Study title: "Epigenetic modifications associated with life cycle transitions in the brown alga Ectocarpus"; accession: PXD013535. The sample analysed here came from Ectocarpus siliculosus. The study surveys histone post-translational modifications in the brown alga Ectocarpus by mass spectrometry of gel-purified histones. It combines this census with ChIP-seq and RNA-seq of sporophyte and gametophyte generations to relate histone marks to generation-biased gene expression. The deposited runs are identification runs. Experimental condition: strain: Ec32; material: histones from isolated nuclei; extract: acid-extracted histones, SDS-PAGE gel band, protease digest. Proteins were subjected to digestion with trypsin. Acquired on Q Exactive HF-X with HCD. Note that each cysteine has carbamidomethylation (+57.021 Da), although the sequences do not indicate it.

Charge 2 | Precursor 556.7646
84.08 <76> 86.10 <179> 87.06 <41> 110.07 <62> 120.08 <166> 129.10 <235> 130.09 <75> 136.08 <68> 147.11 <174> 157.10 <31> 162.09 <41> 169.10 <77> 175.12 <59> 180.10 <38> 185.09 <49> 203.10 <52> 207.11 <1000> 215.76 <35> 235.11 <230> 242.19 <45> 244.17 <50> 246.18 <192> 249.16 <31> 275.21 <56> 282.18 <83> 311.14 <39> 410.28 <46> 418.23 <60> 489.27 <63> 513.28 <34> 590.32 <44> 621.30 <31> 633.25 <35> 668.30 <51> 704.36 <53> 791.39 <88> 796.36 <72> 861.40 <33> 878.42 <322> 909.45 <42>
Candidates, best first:
#1 SFSSNTAGDVK, 99%
PTMs: none; Monoisotopic mass: 1111.5146 Da; Error: +0.1 ppm; Bonds covered: 8 of 10; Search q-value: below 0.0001; Taxon: Ectocarpus siliculosus; Neutral mass: 1111.515 Da
What each peak is: 207.11 = a2, 878.42 = y9, 129.10 = y1-H2O, 235.11 = b2, 246.18 = y2, 147.11 = y1, 120.08 = imm. F, 791.39 = y8, 84.08 = imm. K-NH3, 130.09 = y1-NH3, 489.27 = y5, 418.23 = y4, 704.36 = y7, 590.32 = y6, 87.06 = imm. N, 861.40 = y9-NH3